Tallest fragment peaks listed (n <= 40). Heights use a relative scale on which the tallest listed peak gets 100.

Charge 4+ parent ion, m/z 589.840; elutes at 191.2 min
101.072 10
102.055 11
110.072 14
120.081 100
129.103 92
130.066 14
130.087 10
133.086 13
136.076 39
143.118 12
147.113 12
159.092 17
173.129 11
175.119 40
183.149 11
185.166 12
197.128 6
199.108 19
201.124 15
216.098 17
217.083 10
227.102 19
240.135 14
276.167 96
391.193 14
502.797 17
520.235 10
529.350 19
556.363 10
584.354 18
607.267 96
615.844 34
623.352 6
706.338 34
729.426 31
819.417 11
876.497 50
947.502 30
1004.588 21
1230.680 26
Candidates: {"ITKNQVSQLLPEKFAEQLIR selected as M+1": "highly likely, 85%", "something else": "less likely, 15%"}
Modified residues: none
Elemental formula: C106H179N29O31
Intensity explained: 35%
Source protein: Deoxynucleoside triphosphate triphosphohydrolase SAMHD1 (SAMHD1, Q9Y3Z3)
Location: 532-551
Taxon: Homo sapiens
Measured neutral mass: 2355.331 Da (M+1 peak)
Marked peaks: {"imm. Q": 101.072, "imm. E": 102.055, "imm. F": 120.081, "y1": 175.119, "b2-H2O": 197.128, "y8++": 502.797, "y4": 529.350, "y10++": 615.844, "y6": 729.426, "y7": 876.497, "y8": 1004.588, "y10": 1230.680}

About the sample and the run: Sample organism: Homo sapiens. Sample conditions: material: peripheral blood mononuclear cells; treatment: inflammatory stimulation; extract: cytoplasmic protein fraction; method: Q Exactive, shotgun LC-MS/MS. The enzyme used for digestion was trypsin. Fragmentation was carried out by HCD.